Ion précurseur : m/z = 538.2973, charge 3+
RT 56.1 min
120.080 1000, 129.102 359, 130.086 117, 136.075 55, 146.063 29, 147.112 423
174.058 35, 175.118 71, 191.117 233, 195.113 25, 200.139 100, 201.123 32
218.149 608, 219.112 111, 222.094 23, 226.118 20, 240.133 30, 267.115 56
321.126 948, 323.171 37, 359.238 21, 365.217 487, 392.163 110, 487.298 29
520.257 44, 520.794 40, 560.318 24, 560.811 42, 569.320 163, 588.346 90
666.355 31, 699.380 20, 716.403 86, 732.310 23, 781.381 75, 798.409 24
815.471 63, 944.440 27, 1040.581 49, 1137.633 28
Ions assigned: 120.08: imm F, 191.12: a(2)+, 569.32: y(10)++, 219.11: b(2)+, 588.35: y(5)+, 716.40: y(6)+, 781.38: b(7)-NH3+, 175.12: y(1)+, 815.47: y(7)+, 1040.58: y(9)+, 560.81: y(10)-NH3++, 520.79: y(9)++, 323.17: internal PPQ, 487.30: y(4)+, 1137.63: y(10)+, 560.32: y(10)-H2O++, 798.41: b(7)+, 359.24: y(3)+, 699.38: y(6)-NH3+
Match: AFEKPPQVQTQALR
Match confidence: confident
Mods: none
Monoisotopic mass: 1611.8733 Da
Error: -2.0 ppm
Intensity explained: 38%
Bond coverage: 9 of 13
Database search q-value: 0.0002
Neutral mass: 1611.870 Da
Order taken from the database: A1-F2, E3-K4, P6-Q7, A12-L13

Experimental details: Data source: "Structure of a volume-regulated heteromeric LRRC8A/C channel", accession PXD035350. Species in the dataset: Homo sapiens and Mus musculus. Proteins were subjected to digestion with trypsin. MS/MS acquired on Orbitrap Exploris 480.